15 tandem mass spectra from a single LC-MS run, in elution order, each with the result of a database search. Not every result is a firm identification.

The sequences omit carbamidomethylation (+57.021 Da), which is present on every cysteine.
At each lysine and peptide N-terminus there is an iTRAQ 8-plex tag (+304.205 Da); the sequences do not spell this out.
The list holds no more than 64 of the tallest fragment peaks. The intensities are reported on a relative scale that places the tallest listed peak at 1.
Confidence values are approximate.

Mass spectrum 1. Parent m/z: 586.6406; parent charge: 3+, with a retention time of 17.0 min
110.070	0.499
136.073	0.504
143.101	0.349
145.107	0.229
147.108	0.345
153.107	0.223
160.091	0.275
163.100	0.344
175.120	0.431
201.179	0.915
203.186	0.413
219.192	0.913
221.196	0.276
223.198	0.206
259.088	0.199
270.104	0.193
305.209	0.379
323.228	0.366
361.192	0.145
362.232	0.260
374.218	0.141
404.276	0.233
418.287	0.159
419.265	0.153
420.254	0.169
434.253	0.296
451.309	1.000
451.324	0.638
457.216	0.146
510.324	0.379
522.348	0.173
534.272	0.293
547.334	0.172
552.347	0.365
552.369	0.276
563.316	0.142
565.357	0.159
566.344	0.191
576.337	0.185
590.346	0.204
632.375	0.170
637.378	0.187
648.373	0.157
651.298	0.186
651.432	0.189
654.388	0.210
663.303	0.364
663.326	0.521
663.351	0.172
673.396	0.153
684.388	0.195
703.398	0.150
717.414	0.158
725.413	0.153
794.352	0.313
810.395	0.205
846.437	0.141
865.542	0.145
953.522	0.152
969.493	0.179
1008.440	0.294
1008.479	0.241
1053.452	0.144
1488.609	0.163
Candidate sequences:
#1 DNEMVDVVTK, fairly high, 90%
Peak assignments:
mz,ion
451.32,y1
552.37,y2
651.43,y3
663.33,b3
794.35,b4
865.54,y5
1008.48,b6

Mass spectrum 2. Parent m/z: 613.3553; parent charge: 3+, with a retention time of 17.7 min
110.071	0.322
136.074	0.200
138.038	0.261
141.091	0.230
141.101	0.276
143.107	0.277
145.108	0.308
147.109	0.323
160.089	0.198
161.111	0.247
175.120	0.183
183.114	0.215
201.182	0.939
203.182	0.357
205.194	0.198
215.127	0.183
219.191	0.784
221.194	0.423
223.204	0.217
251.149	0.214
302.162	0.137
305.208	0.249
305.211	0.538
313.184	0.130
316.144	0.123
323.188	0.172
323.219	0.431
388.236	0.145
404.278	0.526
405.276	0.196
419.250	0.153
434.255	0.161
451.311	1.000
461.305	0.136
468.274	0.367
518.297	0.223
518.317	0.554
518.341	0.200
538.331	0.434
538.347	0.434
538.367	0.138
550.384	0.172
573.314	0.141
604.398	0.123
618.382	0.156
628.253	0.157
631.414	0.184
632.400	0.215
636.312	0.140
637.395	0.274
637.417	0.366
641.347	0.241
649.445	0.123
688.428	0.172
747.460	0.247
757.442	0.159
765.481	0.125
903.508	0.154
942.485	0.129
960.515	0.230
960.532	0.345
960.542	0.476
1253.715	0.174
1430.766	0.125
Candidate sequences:
#1 VNLGSQGLQVSK, high, 99%
Peak assignments:
mz,ion
305.21,intact tag
404.28,b1
451.31,y1
518.32,b2
538.35,y2
631.41,b3
637.42,y3
688.43,b4
747.46,y4-H2O
757.44,b5-H2O
765.48,y4
903.51,b6
960.54,b7

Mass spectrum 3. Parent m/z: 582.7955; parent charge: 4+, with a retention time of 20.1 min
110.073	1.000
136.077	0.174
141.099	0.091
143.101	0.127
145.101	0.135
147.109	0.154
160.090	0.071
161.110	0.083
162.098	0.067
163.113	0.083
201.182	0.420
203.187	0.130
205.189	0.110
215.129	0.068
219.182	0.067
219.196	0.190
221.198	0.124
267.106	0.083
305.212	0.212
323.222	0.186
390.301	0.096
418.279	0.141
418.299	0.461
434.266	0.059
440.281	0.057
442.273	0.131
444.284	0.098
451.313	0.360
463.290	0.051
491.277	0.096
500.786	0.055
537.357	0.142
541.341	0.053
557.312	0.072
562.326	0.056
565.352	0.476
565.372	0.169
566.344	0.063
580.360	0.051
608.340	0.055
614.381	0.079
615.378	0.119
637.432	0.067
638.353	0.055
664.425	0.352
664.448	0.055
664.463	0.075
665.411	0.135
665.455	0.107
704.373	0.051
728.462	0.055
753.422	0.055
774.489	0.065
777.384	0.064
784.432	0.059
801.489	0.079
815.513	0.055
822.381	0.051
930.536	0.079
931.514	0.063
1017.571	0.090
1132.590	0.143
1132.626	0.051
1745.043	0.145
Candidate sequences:
#1 RPMLQSDINAGHFDGLPR, medium, 75%
Peak assignments:
mz,ion
110.07,immonium H
305.21,intact tag
442.27,y4
500.79,b6-NH3++
541.34,b2-NH3
557.31,y5
704.37,y6
930.54,b5
1017.57,b6
1132.63,b7

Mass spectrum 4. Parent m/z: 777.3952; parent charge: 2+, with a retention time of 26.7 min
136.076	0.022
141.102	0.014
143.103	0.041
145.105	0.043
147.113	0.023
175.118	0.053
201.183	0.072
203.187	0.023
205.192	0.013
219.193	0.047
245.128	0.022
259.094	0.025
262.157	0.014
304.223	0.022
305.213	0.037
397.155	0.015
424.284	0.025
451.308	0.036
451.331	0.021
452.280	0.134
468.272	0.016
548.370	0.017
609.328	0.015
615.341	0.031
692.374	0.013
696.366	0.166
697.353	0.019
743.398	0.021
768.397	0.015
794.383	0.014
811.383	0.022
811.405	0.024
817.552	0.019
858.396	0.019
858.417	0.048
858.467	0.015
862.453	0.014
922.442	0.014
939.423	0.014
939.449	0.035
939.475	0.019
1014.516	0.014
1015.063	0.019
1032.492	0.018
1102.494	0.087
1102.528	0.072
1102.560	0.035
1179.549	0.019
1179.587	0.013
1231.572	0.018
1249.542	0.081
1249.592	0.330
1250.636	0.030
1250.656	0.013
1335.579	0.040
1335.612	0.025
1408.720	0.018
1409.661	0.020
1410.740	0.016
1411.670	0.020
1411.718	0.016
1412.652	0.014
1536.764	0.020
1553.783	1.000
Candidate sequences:
#1 FYQDSSFLSR, high, 99%
Peak assignments:
mz,ion
136.08,immonium Y
175.12,y1
245.13,y2-NH3
305.21,intact tag
424.28,a1
452.28,b1
609.33,y5
615.34,b2
696.37,y6
743.40,b3
768.40,precursor-H2O++
811.41,y7
858.42,b4
939.45,y8
1032.49,b6
1102.53,y9
1179.55,b7
1553.78,precursor

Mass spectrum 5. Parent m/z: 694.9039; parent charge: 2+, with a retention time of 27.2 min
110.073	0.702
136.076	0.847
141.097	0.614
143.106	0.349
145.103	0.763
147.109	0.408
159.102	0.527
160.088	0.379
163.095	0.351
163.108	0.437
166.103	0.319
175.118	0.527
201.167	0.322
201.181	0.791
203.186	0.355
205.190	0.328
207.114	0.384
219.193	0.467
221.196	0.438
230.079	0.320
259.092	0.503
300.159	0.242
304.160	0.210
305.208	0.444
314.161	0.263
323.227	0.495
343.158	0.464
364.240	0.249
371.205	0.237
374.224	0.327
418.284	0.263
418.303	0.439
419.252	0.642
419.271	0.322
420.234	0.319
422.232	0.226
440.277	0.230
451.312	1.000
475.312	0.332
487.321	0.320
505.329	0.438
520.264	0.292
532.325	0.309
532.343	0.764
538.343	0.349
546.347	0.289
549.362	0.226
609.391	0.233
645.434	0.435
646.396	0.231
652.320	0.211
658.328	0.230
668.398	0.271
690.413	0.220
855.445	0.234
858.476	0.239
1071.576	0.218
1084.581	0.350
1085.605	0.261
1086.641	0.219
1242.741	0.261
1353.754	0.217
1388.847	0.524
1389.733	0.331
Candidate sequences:
#1 NLLQEIAQR, medium, 80%
Peak assignments:
mz,ion
175.12,y1
300.16,y5-NH3++
419.25,b1
420.23,y7-H2O++
532.34,b2
1086.64,b7

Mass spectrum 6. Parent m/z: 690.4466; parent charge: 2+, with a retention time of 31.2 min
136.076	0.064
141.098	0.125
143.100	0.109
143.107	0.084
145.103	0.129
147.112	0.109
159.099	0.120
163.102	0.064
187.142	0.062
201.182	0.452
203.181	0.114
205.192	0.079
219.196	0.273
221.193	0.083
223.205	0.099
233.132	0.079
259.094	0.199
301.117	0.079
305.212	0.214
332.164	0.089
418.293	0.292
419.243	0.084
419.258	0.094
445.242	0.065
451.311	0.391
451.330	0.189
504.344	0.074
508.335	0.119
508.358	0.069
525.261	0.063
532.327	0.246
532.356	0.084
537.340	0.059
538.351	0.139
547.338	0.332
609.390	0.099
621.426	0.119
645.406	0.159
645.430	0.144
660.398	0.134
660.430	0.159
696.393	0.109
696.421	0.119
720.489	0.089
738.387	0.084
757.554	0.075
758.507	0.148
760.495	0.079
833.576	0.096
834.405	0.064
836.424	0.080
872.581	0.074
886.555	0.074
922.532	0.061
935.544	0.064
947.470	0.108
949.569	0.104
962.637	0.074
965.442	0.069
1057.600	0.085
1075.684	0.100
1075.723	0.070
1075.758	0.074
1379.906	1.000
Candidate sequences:
#1 IEIVLGK, high, 99%
Peak assignments:
mz,ion
305.21,intact tag
418.29,b1
451.31,y1
508.34,y2
547.34,b2
621.43,y3
660.43,b3
720.49,y4
833.58,y5
872.58,b5
962.64,y6
1379.91,precursor

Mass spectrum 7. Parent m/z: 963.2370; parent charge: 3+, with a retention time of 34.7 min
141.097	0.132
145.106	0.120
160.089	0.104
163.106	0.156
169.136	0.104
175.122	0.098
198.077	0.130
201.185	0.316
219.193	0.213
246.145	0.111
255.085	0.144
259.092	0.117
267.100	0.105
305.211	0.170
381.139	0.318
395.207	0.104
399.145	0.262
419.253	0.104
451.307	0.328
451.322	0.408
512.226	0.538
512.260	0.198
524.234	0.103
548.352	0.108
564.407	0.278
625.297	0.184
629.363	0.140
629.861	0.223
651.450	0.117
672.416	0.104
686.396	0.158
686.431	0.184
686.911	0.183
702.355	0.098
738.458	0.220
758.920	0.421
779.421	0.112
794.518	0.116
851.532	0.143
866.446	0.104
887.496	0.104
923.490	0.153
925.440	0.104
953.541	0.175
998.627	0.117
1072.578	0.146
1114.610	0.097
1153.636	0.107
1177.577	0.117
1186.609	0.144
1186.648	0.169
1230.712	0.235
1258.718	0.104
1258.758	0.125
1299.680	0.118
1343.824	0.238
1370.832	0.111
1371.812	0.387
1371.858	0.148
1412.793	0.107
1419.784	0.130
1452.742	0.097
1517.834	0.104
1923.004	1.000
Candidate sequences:
#1 KGFGPYLPPAEEAAISSLK, fairly high, 90%
Peak assignments:
mz,ion
305.21,intact tag
451.32,y1
524.23,int PPAEE
548.35,b5++
564.41,y2
629.86,b6++
738.46,y4
758.92,y12++
998.63,b4
1153.64,b17-H2O++
1258.76,b6
1343.82,a7
1371.81,b7
1419.78,y11

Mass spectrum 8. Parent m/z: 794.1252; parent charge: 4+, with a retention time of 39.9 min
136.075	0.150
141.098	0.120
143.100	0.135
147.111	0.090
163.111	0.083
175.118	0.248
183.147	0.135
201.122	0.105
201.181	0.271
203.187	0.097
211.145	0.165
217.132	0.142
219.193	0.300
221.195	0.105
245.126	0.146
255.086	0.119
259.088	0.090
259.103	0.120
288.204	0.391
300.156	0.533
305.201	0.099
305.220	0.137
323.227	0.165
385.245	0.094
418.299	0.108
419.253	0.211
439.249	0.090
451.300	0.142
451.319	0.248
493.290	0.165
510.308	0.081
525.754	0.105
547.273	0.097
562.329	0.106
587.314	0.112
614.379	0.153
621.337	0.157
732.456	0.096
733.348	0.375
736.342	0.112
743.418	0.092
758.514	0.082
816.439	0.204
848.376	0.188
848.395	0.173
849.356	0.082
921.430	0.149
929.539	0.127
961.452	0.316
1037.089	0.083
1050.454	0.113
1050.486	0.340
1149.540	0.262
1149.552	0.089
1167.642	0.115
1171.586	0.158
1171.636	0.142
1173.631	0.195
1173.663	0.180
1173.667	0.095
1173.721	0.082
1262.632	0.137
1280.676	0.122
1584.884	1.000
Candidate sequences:
#1 GMQDGQEVLFYEDGEPIIDGESGDLR, fairly high, 90%
Peak assignments:
mz,ion
136.08,immonium Y
175.12,y1
288.20,y2
547.27,y5
621.34,b3
733.35,y7
848.38,y8
921.43,b6
961.45,y9
1050.49,b7
1149.55,b8
1171.59,y11
1262.63,b9

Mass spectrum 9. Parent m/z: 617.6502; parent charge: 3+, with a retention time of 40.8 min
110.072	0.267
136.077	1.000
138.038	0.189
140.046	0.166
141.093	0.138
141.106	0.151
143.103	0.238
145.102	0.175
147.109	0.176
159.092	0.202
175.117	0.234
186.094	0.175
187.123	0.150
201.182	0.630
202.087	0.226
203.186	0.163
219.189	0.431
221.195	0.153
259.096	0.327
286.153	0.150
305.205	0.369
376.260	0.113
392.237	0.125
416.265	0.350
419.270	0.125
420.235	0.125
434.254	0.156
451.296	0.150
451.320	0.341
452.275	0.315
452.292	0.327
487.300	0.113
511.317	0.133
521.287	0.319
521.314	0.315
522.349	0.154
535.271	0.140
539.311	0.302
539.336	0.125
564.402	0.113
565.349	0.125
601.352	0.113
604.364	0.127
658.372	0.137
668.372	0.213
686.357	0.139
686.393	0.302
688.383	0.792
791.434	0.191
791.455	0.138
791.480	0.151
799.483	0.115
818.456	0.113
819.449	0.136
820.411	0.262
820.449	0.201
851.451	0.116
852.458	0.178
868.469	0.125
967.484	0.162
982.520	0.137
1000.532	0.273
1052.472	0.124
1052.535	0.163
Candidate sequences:
#1 FSFLSNYSNAIQR, high, 99%
Peak assignments:
mz,ion
136.08,immonium Y
175.12,y1
286.15,y2-NH3
416.27,y3
452.28,b1
487.30,y4
511.32,a2
521.31,b2-H2O
539.31,b2
601.35,y5
668.37,b3-H2O
686.39,b3
688.38,y6
799.48,b4
851.45,y7
982.52,b6-H2O
1000.53,b6
1052.54,y9

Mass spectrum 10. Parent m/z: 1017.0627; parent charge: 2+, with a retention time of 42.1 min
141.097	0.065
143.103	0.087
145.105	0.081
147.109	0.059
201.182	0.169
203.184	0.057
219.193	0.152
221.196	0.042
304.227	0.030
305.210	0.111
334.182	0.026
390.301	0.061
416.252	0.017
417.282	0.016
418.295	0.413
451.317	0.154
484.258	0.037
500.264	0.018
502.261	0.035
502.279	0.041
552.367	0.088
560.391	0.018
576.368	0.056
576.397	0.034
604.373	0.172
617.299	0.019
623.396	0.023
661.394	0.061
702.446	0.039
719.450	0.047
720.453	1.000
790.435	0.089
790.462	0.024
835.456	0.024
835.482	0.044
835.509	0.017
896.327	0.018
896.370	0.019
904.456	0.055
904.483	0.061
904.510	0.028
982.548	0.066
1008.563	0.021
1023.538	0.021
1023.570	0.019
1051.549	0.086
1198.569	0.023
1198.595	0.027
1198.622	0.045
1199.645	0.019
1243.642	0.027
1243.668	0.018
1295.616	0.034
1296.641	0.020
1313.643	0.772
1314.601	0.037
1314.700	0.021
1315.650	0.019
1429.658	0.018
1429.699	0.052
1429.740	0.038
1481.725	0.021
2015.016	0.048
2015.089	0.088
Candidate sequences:
#1 LWGENFFDPATK, high, 99%
Peak assignments:
mz,ion
305.21,intact tag
390.30,a1
418.30,b1
451.32,y1
552.37,y2
604.37,b2
623.40,y3
661.39,b3
702.45,y4-H2O
720.45,y4
790.44,b4
835.48,y5
904.48,b5
982.55,y6
1051.55,b6
1198.62,b7
1243.67,y8
1295.62,b8-H2O
1313.64,b8
1429.74,y10
1481.73,b10

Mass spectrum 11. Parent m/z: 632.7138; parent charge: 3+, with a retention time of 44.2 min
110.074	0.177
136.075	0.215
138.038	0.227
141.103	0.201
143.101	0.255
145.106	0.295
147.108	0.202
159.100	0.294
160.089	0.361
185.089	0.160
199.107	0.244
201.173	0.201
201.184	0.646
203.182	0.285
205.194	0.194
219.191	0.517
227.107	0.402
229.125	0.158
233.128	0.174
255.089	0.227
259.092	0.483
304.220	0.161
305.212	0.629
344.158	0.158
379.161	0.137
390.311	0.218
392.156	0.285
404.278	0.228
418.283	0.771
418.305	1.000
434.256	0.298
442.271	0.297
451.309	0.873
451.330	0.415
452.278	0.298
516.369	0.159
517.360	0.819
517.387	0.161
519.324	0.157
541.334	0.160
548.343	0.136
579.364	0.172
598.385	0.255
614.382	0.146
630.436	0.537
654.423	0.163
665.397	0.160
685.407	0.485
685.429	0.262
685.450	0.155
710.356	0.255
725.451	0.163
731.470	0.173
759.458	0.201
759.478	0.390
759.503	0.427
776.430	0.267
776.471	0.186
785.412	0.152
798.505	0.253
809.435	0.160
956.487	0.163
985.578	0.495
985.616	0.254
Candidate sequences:
#1 IVIEPEILSFK, fairly high, 90%
Peak assignments:
mz,ion
305.21,intact tag
517.36,b2
598.39,y2
685.43,y3
759.50,b4
798.51,y4
985.58,b6

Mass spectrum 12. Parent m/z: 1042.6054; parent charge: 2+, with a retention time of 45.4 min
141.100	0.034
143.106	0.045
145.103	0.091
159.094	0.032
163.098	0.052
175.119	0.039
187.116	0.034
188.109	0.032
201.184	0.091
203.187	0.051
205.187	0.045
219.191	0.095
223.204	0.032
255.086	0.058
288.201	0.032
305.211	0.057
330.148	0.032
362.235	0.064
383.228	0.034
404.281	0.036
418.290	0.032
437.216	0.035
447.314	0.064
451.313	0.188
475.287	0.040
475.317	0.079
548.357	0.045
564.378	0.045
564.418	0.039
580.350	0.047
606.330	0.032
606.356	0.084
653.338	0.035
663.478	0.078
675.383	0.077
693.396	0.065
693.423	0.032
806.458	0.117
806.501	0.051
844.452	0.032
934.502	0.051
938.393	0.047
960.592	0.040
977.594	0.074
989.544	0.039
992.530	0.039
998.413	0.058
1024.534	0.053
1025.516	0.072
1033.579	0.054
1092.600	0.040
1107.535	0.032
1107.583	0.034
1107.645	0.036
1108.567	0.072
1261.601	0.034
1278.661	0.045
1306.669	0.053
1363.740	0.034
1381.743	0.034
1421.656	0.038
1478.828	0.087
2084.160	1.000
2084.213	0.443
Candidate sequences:
#1 GIMSIWDQADVIK, high, 99%
Peak assignments:
mz,ion
159.09,immonium W
305.21,intact tag
362.24,b1
451.31,y1
475.32,b2
606.36,b3
663.48,y3
675.38,b4-H2O
693.40,b4
977.59,y6
1033.58,precursor-H2O++
1092.60,y7
1107.58,b7
1306.67,b9
1478.83,y10
2084.16,precursor

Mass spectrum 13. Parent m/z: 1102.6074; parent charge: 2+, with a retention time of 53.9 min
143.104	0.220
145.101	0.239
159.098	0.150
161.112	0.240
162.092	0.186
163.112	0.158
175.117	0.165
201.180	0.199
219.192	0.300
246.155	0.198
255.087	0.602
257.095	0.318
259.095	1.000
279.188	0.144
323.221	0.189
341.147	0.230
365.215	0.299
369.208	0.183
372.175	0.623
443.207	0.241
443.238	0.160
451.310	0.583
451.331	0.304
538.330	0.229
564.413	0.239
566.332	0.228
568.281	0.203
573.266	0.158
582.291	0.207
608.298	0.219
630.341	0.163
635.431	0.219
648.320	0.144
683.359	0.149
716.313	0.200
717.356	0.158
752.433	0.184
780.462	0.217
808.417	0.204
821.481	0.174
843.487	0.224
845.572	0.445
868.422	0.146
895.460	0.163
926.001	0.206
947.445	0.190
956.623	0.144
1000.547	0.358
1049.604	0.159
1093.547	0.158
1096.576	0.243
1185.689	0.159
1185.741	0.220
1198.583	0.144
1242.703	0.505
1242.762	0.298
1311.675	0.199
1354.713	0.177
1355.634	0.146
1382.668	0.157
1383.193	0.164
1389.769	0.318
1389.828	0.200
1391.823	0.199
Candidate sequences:
#1 MGDSLFGEGLTLLDK, fairly high, 90%
Peak assignments:
mz,ion
451.31,y1
608.30,b3
808.42,b5
1198.58,b9
1311.68,b10

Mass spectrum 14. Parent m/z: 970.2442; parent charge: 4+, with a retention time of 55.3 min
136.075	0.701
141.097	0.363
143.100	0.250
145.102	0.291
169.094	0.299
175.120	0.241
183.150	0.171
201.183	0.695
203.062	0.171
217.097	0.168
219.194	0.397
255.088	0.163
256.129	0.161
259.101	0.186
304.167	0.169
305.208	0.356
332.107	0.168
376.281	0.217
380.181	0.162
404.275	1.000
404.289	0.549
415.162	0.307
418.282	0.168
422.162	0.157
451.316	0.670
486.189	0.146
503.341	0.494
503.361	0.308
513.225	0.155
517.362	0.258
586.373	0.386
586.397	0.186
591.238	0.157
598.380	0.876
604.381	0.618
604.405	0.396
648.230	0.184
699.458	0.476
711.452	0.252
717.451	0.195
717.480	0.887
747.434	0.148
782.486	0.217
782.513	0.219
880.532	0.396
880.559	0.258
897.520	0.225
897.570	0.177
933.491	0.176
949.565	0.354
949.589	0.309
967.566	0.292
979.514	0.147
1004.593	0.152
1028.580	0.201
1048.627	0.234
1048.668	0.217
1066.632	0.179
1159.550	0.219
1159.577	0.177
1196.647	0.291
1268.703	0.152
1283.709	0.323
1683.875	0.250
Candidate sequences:
#1 VVTIYSVSDETNAFEDSGNYVSPAMDALFK, high, 99%
Peak assignments:
mz,ion
136.08,immonium Y
169.09,int PA
256.13,int SPA
259.10,int SGN
305.21,intact tag
332.11,int SDE
376.28,a1
404.28,b1
415.16,int PAMD
422.16,int SGNY
451.32,y1
503.34,b2
586.40,b3-H2O
598.38,y2
604.41,b3
699.46,b4-H2O
711.45,y3
717.48,b4
782.51,y4
880.53,b5
897.52,y5
949.57,b6-H2O
967.57,b6
1028.58,y6
1048.63,b7-H2O
1066.63,b7
1196.65,y8
1268.70,b9
1283.71,y9
1683.88,b13

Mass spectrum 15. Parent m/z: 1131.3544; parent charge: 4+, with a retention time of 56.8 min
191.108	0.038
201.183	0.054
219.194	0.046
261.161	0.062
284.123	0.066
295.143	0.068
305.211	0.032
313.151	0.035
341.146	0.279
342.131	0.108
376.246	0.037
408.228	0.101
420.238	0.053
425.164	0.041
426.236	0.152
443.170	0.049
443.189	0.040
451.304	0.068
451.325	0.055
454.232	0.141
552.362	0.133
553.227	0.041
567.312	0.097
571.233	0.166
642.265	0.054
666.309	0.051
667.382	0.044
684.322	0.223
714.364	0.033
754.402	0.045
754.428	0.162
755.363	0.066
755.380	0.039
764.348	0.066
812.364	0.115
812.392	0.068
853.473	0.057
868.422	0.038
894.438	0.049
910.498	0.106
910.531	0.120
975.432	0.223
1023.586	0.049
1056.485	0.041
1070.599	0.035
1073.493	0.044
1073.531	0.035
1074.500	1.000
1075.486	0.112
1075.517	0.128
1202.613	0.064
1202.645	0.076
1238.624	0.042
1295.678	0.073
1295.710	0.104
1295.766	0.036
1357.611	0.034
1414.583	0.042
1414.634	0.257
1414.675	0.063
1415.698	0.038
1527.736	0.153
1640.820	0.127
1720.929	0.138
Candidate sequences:
#1 DYNDYVPADGIIFFIAPEDTQIPAGSIGGGTLGVSDTK, fairly high, 90%
Peak assignments:
mz,ion
261.16,int IF
284.12,int PAD
295.14,int FF
305.21,intact tag
313.15,int PAGS
341.15,int PADG
342.13,int PED
408.23,int IFF
420.24,b1
426.24,int PAGSI
451.33,y1
552.36,y2
567.31,int PADGII
571.23,int PEDTQ
667.38,y3
754.43,y4
812.36,b4
910.53,y6
975.43,b5
1023.59,y7
1056.49,b6-H2O
1074.50,b6
1202.61,y22++
1295.71,y11
1357.61,b9
1414.63,b10
1527.74,b11
1640.82,b12
1720.93,y16

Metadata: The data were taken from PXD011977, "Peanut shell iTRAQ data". The sample is from Arachis hypogaea. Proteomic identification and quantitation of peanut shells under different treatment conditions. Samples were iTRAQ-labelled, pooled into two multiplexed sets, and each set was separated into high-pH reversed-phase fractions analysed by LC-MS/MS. Conditions of this sample: run type: fraction series; material: shell; extract: high-pH reversed-phase peptide fraction; itraq channels: mixed treatment conditions. Peptides were produced with trypsin as the protease. Instrument | TripleTOF 5600.